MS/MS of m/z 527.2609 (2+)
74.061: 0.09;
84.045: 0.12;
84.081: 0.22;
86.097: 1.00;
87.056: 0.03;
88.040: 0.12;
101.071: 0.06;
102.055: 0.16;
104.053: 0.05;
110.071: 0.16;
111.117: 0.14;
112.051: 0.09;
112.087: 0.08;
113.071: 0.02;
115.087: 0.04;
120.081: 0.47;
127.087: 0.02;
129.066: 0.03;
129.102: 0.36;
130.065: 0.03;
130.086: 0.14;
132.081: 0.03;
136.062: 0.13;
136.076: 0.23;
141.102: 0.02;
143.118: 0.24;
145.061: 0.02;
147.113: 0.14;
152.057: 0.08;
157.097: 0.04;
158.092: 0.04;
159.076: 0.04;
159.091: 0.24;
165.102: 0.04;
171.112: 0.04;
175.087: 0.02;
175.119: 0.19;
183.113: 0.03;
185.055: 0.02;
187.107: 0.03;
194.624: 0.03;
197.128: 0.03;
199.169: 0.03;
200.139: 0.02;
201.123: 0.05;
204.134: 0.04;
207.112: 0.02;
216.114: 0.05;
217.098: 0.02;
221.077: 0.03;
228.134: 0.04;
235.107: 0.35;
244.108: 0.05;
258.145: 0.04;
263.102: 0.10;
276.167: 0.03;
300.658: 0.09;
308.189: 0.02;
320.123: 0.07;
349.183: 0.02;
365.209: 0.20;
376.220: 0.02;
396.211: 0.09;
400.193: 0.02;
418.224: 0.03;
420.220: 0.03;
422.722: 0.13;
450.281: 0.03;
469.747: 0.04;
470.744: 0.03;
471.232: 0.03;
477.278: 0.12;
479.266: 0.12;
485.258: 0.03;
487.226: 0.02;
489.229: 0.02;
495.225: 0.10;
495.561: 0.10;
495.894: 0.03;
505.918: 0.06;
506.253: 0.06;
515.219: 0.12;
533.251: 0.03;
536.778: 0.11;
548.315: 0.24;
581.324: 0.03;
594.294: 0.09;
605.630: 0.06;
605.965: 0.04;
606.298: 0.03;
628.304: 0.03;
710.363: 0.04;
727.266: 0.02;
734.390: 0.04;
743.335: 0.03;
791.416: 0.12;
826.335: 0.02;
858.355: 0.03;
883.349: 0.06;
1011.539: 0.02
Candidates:
#1 DFGWASSRK [0.99]
Calculated mass: 1052.5039 Da; Mass error: +3.1 ppm; Matched intensity: 34%; Cleavages seen: 6 of 8; Source protein: Membrane alanine aminopeptidase (CCNA_01202, A0A0H3C5Y0); Species: Caulobacter vibrioides
Matched peaks:
imm F	120.081
y1-H2O+	129.102
a2+	235.107
imm W	159.091
y5+	548.315
imm K-NH3	84.081
y1-NH3+	130.086
y1+	147.113
y7+	791.416
y4+	477.278
a1+	88.040
b2+	263.102
y7++	396.211
imm R-NH3	112.087
b3+	320.123
y8++	469.747
y6+	734.390

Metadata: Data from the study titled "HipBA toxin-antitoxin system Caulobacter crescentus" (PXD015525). The sample was prepared from Caulobacter vibrioides NA1000. Digest: trypsin. Run on Q Exactive, fragmented with HCD.